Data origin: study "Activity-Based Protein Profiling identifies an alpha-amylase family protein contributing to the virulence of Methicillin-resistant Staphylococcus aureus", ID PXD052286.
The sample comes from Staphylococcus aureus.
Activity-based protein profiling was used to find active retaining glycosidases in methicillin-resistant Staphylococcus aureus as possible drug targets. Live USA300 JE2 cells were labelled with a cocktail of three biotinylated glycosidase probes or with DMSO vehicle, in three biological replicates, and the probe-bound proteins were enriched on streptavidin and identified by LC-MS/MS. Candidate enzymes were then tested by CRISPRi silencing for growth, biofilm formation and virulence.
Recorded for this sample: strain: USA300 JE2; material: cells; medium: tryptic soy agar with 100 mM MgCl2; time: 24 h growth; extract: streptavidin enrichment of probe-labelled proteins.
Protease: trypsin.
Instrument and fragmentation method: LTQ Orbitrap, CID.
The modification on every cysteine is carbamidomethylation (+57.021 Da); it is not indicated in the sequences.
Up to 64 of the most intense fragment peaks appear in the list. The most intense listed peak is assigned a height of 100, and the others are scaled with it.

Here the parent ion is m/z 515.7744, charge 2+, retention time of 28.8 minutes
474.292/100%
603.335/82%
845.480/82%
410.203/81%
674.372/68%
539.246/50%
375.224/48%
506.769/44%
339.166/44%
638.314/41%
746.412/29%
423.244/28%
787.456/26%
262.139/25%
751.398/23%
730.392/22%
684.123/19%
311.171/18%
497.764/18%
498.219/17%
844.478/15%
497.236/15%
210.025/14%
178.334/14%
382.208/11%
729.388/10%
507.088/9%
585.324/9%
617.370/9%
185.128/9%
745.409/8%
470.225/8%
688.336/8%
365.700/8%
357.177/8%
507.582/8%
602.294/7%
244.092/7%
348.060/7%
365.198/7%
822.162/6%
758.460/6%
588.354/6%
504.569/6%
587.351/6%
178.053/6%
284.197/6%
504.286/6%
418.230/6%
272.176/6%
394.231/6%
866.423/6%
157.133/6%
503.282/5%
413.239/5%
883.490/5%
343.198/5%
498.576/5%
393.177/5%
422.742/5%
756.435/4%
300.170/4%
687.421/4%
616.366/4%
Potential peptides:
* ENLAEVLDK - 99%
Chemical formula: C44H75N11O17
Bonds covered: 6 of 8
Stretches of unproven order: E1-N2, D8-K9
Assignments:
474.292/100% y4
603.335/82% y5
845.480/82% none
410.203/81% b4-H2O
674.372/68% y6
539.246/50% b5-H2O
375.224/48% y3
506.769/44% prec-H2O++
339.166/44% b3-H2O
638.314/41% b6-H2O
746.412/29% none
423.244/28% none
787.456/26% y7
262.139/25% y2
751.398/23% b7-H2O
730.392/22% none
684.123/19% none
311.171/18% none
497.764/18% none
498.219/17% none
844.478/15% none
497.236/15% none
210.025/14% none
178.334/14% none
382.208/11% none
729.388/10% none
507.088/9% none
585.324/9% y5-H2O
617.370/9% none
185.128/9% int(LA)
745.409/8% none
470.225/8% none
688.336/8% none
365.700/8% none
357.177/8% b3
507.582/8% none
602.294/7% none
244.092/7% b2
348.060/7% none
365.198/7% none
822.162/6% none
758.460/6% none
588.354/6% none
504.569/6% none
587.351/6% none
178.053/6% none
284.197/6% none
504.286/6% none
418.230/6% none
272.176/6% none
394.231/6% y7++
866.423/6% b8-H2O
157.133/6% int(LA-CO)
503.282/5% none
413.239/5% int(LAEV)
883.490/5% y8-H2O
343.198/5% none
498.576/5% none
393.177/5% none
422.742/5% none
756.435/4% none
300.170/4% none
687.421/4% none
616.366/4% none